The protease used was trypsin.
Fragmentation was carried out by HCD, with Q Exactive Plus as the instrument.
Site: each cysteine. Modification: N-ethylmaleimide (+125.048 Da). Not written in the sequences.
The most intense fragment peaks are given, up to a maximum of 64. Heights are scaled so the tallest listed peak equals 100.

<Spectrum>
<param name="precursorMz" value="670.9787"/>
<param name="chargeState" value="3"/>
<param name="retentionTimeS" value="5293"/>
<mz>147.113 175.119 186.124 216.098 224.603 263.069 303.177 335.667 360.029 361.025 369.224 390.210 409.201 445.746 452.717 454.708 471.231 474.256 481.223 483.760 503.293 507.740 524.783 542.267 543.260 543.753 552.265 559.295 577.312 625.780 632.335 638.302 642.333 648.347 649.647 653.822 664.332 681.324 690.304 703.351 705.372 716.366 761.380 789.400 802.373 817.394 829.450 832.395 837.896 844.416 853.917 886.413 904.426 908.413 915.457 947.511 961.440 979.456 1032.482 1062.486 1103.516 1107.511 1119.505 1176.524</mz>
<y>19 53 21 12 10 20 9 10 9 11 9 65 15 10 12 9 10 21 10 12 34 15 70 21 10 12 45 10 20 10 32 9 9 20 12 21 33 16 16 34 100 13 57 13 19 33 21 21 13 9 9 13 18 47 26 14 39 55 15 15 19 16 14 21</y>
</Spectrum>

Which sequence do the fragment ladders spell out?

A precursor at m/z 670.9787 with charge 3+ means a neutral mass of 2009.914 Da.

y ions read from the C-terminal end; the starting point is water plus a proton (19.018):
y1 175.119: +156.101 = R
y2 303.177: +128.058 = Q
y3 390.210: +87.033 = S
y4 503.293: +113.083 = L/I
y5 632.335: +129.042 = E
y6 761.380: +129.045 = E
y7 908.413: +147.033 = M(+15.99)
y8 979.456: +71.043 = A
y9 1107.511: +128.055 = Q
Beyond the last y ion, up to the whole peptide (MH+): 903.41 = a gap that this step does not resolve

Take a proton (1.007) as the start and read the b series from the N-terminus:
b? 471.231: +470.224 = a gap that this step does not resolve
b? 542.267: +71.036 = A
b? 817.394: +275.127 = a gap consistent with F + Q, or K + M(+15.99)
b? 904.426: +87.032 = S
b? 1032.482: +128.056 = Q
b? 1103.516: +71.034 = A

Sequence with mass gaps: [470.224 Da]A[275.127 Da]SQAM[Oxidation]EELSQR. Leu and Ile weigh the same, so both are written L.

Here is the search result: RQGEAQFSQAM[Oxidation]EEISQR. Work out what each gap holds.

RQGE accounts for the 470.224 gap (calc. 470.224).
QF accounts for the 275.127 gap (calc. 275.127).
The peptide's calculated mass is 2009.923 Da.

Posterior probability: 99%
Marked peaks: 390.210 [y3], 761.380 [y6], 979.456 [y8], 175.119 [y1], 908.413 [y7], 552.265 [b10(2+)], 961.440 [y8-18], 503.293 [y4], 817.394 [b7], 632.335 [y5], 915.457 [y8-64], 542.267 [b5], 1176.524 [y10-18], 1103.516 [b10], 904.426 [b8], 690.304 [b12(2+)], 1107.511 [y9], 1032.482 [b9], 507.740 [b9-18(2+)], 409.201 [b7(2+)], 789.400 [a7], 886.413 [b8-18], 649.647 [parent-64(3+)], 216.098 [int(SQ)], 543.753 [b10-17(2+)], 452.717 [b8(2+)], 543.260 [b10-18(2+)], 335.667 [b6(2+)], 471.231 [b4], 481.223 [y8-18(2+)], 625.780 [b11(2+)], 303.177 [y2], 844.416 [y7-64], 454.708 [y7(2+)]